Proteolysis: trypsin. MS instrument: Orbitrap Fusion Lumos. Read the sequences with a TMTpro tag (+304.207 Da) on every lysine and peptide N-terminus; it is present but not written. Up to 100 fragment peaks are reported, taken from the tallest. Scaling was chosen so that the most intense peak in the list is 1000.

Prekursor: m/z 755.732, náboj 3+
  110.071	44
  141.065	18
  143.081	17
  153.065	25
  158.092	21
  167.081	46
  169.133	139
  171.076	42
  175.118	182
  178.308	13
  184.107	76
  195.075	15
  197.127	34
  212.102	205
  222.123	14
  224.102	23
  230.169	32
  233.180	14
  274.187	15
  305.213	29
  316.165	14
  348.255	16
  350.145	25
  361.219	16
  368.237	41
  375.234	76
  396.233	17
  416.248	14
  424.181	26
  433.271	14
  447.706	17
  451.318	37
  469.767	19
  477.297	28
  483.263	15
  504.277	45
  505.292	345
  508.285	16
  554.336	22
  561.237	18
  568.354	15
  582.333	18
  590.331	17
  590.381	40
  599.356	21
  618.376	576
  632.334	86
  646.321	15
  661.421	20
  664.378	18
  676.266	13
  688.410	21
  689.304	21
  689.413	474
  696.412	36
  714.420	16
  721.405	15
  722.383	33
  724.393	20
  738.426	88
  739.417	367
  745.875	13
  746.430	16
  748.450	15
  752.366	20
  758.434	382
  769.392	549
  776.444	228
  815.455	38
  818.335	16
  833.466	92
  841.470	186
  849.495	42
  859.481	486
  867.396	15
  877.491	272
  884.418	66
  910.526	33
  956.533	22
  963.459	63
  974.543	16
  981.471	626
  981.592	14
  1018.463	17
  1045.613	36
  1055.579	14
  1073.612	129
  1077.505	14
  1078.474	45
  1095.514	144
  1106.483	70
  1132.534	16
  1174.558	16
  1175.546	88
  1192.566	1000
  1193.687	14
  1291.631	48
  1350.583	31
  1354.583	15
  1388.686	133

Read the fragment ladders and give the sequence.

The 3+ precursor ion, m/z 755.732, has neutral mass 2264.174 Da.

y ions, from the C-terminus, starting at water plus a proton (19.018):
y1 175.118: +156.100 = R
y3 375.234: +200.116 = a gap, perhaps L/I + S, or T + V
y4 504.277: +129.043 = E
y5 632.334: +128.057 = Q
y6 769.392: +137.058 = H
y7 884.418: +115.026 = D
y8 981.471: +97.053 = P
y9 1095.514: +114.043 = N
y10 1192.566: +97.052 = P
y11 1291.631: +99.065 = V
y12 1388.686: +97.055 = P
The last y ion falls 876.50 short of MH+, which corresponds to a gap, left open

b ladder from the N-terminus, baseline proton = 1.007:
b2 505.292: +504.285 = a gap, perhaps A + E, or C + P, after taking off the terminal +304.21
b3 618.376: +113.084 = L/I
b4 689.413: +71.037 = A
b5 776.444: +87.031 = S
b6 877.491: +101.047 = T
b7 974.543: +97.052 = P
b8 1073.612: +99.069 = V

The steps fix [gap 504.285]LASTPVPNPDHQE[gap 200.116]R, where a mass stands for residues that they leave open. L = Leu or Ile.

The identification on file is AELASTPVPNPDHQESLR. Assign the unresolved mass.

504.285 = (+304.21)-AE (calculated 504.287)
200.116 = SL (calculated 200.116)
Whole peptide: calculated 2264.172 Da, measured 2264.174.

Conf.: almost certain, 99%
Fragment matches:
1192.566 y10
981.471 y8
618.376 b3
769.392 y6
859.481 b6-H2O
689.413 b4
758.434 b5-H2O
505.292 b2
877.491 b6
776.444 b5
212.102 internal-PN
175.118 y1
1095.514 y9
169.133 internal-PV-CO
1388.686 y12
1073.612 b8
1175.546 y10-NH3
632.334 y5
184.107 internal-PN-CO
375.234 y3
884.418 y7
963.459 y8-H2O
1291.631 y11
504.277 y4
110.071 H immonium
849.495 a6
590.381 a3
1045.613 a8
197.127 internal-PV
305.213 tag ion
477.297 a2
424.181 internal-PNPD
350.145 internal-PDH
956.533 b7-H2O
158.092 y1-NH3
752.366 y6-NH3
661.421 a4
561.237 internal-PNPDH
348.255 a1
1174.558 y10-H2O
974.543 b7
748.450 a5
867.396 y7-NH3
646.321 y11 2+
1077.505 y9-H2O